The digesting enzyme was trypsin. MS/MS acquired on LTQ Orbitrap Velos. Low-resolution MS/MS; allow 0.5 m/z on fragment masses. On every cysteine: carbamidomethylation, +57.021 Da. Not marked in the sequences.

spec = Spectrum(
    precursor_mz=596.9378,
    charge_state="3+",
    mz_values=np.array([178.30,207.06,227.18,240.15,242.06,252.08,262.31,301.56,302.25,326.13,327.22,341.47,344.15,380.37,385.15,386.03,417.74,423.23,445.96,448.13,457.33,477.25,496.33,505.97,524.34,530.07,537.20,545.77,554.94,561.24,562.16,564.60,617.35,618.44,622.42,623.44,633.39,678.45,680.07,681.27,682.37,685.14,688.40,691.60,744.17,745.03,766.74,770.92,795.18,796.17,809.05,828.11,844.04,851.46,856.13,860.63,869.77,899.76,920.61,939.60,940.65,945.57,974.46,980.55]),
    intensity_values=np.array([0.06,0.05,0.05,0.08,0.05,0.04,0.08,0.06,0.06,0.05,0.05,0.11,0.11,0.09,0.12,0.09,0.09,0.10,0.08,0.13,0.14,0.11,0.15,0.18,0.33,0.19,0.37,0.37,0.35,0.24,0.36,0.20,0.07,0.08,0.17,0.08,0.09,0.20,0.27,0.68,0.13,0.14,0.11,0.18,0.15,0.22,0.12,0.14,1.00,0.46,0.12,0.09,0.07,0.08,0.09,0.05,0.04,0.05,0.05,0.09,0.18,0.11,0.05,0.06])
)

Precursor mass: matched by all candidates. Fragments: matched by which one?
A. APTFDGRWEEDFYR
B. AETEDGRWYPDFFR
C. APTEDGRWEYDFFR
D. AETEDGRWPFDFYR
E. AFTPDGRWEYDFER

B: AETEDGRWYPDFFR. Counting the matched b and y ions gives 1 for A, 12 for B, 1 for C, 9 for D and 1 for E.

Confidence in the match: very strong
Peaks accounted for: y12(2+) at 795.18 | y5 at 681.27 | b9-18(2+) at 545.77 | b9(2+) at 554.94 | y10(2+) at 680.07 | y9(2+) at 622.42 | y5 M+1 at 682.37 | b8 at 945.57 | y5(2+) at 341.47 | b7(2+) at 380.37 | b3 at 302.25